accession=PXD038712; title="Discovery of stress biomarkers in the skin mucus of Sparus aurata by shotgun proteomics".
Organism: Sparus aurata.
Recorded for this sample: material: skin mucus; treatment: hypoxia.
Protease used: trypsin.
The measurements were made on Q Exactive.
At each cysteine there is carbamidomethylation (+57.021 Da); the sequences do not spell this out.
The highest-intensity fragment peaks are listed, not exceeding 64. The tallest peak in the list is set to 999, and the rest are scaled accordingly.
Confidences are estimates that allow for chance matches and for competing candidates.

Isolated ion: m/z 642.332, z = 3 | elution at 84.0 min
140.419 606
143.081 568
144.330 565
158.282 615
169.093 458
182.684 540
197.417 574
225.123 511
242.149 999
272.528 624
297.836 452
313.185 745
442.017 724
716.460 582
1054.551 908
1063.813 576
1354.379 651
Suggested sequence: LQAALDMQSGIIHAAEEK, tentative, 60%; alternatively anything else, tentative, 40%
Precursor neutral mass: 1923.974 Da
Fragment matches: b2-NH3 225.123, b2 242.149, b3 313.185, y10 1054.551